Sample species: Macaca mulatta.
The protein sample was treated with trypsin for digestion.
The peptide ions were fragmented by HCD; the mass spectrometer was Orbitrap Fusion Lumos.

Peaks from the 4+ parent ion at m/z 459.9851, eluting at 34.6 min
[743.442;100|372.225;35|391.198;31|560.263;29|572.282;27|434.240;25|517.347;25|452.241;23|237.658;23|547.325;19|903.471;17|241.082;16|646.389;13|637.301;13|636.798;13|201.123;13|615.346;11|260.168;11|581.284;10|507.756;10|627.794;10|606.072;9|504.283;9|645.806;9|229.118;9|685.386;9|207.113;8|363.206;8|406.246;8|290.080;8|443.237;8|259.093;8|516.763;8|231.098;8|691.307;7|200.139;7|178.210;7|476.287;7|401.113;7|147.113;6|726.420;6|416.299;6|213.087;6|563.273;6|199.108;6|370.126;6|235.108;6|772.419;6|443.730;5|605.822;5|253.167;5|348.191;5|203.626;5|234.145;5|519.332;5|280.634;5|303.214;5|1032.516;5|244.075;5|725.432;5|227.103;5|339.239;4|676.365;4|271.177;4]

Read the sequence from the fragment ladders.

Precursor m/z 459.9851 at 4+ works out to 1835.911 Da neutral mass.

With water plus a proton (19.018) as the starting point, the y ladder from the C-terminus reads:
y1 147.113: +128.095 = K
y2 303.214: +156.101 = R
y3 416.299: +113.085 = L/I
y4 517.347: +101.048 = T
y5 646.389: +129.042 = E
y6 743.442: +97.053 = P
y7 903.471: +160.029 = C(+57.02)
y8 1032.516: +129.045 = E
Beyond the last y ion, up to the whole peptide (MH+): 804.40 = a gap (residues unknown)

Stepping through the b ions from the N-terminus, beginning from a proton (1.007):
b2 200.139: +199.132 = possibly A + K
b3 271.177: +71.038 = A
b4 434.240: +163.063 = Y
b5 547.325: +113.085 = L/I
b6 676.365: +129.040 = E

The complement of y 1032.516 lies 129.04 from b 676.365: E

Together the steps give (199.132 Da)AYLEEEC[Carbamidomethyl]PETLRK, with each open stretch written as its mass. Read L as L or I.

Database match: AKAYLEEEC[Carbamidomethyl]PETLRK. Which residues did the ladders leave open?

- AK: calculated 199.132, observed 199.132
The whole peptide comes to 1835.909 Da, against 1835.911 measured.

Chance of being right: 99%
Peak identities:
147.11	y1
199.11	int PE-CO
200.14	b2
207.11	int AY-CO
213.09	int ET-H2O
227.10	int PE
231.10	int ET
235.11	int AY
241.08	int EE-H2O
253.17	b3-H2O
259.09	int EE
271.18	b3
290.08	int EC[Carbamidomethyl]
303.21	y2
348.19	int AYL
363.21	int KAY
372.23	y6^2+
406.25	a4
416.30	y3
434.24	b4
443.24	y7-H2O^2+
443.73	y7-NH3^2+
452.24	y7^2+
476.29	int KAYL
507.76	y8-H2O^2+
516.76	y8^2+
517.35	y4
519.33	a5
547.33	b5
572.28	y9-H2O^2+
581.28	y9^2+
636.80	y10-H2O^2+
637.30	y10-H2O^2+ isotope
645.81	y10^2+
646.39	y5
676.37	b6
725.43	y6-H2O
726.42	y6-NH3
743.44	y6
903.47	y7
1032.52	y8